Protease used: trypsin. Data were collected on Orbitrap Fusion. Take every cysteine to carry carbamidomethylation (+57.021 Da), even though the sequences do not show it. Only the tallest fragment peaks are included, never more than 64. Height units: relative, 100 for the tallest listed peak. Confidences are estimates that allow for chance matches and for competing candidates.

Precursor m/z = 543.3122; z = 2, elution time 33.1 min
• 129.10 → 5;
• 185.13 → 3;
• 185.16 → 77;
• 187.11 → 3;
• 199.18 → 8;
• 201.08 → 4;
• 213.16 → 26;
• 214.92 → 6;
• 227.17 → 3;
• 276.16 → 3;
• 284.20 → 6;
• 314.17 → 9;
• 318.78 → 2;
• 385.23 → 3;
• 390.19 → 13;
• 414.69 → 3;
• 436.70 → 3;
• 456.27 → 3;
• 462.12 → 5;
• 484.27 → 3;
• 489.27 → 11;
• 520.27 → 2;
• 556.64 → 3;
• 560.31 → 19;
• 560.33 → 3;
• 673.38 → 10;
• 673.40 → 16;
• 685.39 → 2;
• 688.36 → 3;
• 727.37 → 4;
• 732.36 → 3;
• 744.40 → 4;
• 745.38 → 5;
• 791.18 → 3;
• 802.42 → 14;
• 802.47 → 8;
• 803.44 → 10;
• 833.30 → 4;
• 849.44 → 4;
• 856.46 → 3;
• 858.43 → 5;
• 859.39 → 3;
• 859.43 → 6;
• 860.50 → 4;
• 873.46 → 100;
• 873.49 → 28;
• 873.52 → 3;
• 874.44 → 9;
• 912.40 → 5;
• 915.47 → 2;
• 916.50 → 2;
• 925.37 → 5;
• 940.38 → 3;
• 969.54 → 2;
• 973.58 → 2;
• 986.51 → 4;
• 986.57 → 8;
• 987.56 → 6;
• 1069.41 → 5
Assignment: VLAELAVNEK, 99%
Modified residues: none
Formula: C48H84N12O16
Backbone bonds with an ion: 8 of 9
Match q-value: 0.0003
What each peak is: 276.16 y2, 390.19 y3, 489.27 y4, 560.31 y5, 673.38 y6, 802.42 y7, 873.46 y8, 986.57 y9, 213.16 b2, 129.10 y1-H2O, 856.46 y8-NH3, 969.54 y9-NH3, 185.16 a2, 185.13 int LA